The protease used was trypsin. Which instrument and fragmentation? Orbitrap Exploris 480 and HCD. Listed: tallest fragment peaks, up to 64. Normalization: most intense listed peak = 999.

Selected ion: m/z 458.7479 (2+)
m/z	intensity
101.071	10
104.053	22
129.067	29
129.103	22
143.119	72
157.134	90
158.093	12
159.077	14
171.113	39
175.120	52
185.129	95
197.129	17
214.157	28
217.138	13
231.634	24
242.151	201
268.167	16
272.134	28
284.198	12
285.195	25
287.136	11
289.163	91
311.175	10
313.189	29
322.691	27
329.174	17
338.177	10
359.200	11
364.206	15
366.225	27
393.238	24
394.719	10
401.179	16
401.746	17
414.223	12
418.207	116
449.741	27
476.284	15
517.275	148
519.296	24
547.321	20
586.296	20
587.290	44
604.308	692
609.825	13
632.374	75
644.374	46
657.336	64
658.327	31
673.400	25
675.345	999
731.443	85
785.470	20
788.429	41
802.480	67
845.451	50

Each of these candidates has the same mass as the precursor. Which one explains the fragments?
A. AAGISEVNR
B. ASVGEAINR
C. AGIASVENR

Option C, AGIASVENR. Number of matched b and y ions: 7 for A, 4 for B and 13 for C.

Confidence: 99%
Annotation: y1 at 175.120 | y2 at 289.163 | y3 at 418.207 | y4 at 517.275 | y5 at 604.308 | y6 at 675.345 | y6^2 at 338.177 | y7 at 788.429 | y7^2 at 394.719 | y8 at 845.451 | b2 at 129.067 | b3 at 242.151 | b4 at 313.189 | y1-17 at 158.093 | y2-17 at 272.134 | y3-17 at 401.179 | y5-18 at 586.296 | y6-18 at 657.336 | y6-18^2 at 329.174 | y8-18^2 at 414.223 | a2 at 101.071 | a3 at 214.157 | a4 at 285.195 | precursor-18^2 at 449.741 | internal-GI-28 at 143.119 | internal-AS at 159.077 | internal-GI at 171.113
Likely interfering peptide: IAVLDRTK [z=2] - b2 at 185.129 | b3 at 284.198 | y5 at 632.374 | y6 at 731.443 | y7 at 802.480